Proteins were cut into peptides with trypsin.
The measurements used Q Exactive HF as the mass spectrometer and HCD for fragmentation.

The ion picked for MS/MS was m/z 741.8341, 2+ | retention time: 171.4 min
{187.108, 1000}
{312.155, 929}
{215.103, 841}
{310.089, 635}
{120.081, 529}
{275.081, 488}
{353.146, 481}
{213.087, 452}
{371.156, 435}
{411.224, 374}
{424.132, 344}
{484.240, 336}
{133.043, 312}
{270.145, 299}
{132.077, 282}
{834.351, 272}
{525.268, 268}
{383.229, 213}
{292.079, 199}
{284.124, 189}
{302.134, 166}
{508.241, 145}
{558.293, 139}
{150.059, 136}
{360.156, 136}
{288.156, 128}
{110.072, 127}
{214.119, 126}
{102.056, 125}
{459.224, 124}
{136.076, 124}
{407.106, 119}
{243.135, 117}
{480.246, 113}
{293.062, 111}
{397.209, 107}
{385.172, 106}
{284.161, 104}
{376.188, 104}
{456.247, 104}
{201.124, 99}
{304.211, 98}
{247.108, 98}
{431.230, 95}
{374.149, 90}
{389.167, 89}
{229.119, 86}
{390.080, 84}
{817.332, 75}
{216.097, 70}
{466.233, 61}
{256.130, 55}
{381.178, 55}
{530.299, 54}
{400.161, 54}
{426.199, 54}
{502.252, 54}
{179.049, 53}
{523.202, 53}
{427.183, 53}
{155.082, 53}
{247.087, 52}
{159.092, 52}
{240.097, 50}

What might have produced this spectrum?
DVSSLFPDVVNC(cam)M (confident, 99%)

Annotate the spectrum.
120.081  imm. F
133.043  imm. C(cam)
150.059  y1
187.108  a2
201.124  SL internal
213.087  PD internal
214.119  VN internal
215.103  b2
247.087  NC(cam)-CO internal
270.145  SSL-H2O internal
275.081  NC(cam) internal
284.124  b3-H2O
288.156  SSL internal
292.079  y2-H2O
302.134  b3
310.089  y2
312.155  PDV internal
360.156  FPD internal
371.156  b4-H2O
374.149  VNC(cam) internal
389.167  b4
407.106  y3-NH3
411.224  PDVV internal
424.132  y3
459.224  FPDV internal
484.240  b5-H2O
502.252  b5
523.202  y4
525.268  PDVVN internal
817.332  y7-NH3
834.351  y7